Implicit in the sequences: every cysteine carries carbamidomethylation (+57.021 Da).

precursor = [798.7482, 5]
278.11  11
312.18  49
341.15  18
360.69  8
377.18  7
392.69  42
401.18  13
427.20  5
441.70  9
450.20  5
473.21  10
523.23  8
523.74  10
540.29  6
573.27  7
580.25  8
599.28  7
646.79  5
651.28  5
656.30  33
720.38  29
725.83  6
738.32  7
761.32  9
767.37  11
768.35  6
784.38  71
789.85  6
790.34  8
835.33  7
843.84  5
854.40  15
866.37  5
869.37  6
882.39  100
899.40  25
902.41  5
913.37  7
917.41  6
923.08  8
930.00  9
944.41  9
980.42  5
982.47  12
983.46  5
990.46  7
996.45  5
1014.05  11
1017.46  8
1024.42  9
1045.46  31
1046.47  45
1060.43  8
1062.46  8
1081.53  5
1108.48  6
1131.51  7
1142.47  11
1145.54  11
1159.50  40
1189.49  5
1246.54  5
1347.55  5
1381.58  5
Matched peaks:
312.18 → y2
427.20 → y3
540.29 → y4
784.38 → y6
392.69 → y6(2+)
899.40 → y7
450.20 → y7(2+)
1046.47 → y8
523.74 → y8(2+)
1145.54 → y9
573.27 → y9(2+)
646.79 → y10(2+)
725.83 → y12(2+)
790.34 → y13(2+)
944.41 → y24(3+)
401.18 → b3
599.28 → b5
656.30 → b6
377.18 → b7(2+)
882.39 → b8
441.70 → b8(2+)
1045.46 → b9
523.23 → b9(2+)
1159.50 → b10
580.25 → b10(2+)
866.37 → b23(3+)
720.38 → y6-64
360.69 → y6-64(2+)
982.47 → y8-64
1142.47 → b10-17
789.85 → b14-18(2+)
854.40 → a8
1017.46 → a9
1131.51 → a10
278.11 → int YN
341.15 → int NPE
473.21 → int DPM[Oxidation]L
738.32 → int PENPYH
ID: DERPTGPEYNPENPYHQNQGSEGTM[Oxidation]VFDPM[Oxidation]LDHR [0.99]
Formula: C168H245N49O61S2 | Calculated mass: 3988.7017 Da | Cleavages seen: 18 of 33 | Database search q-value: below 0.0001 | Protein: Leukocyte cell-derived chemotaxin 1 (cnmd, P58239) | Species: Danio rerio | Observed mass: 3988.705 Da
Likely co-fragmented peptide: M[Oxidation]TGTEFDFAEM[Oxidation]ER/2 at m/z 798.32, with y5 651.28, y7 913.37, y8 1060.43, y9 1189.49, y11 1347.55

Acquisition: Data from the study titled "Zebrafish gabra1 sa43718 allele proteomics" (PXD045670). The sample was sourced from Danio rerio. Sample conditions: material: whole brain homogenate. enzyme=trypsin. Mass spectrometer: Q Exactive.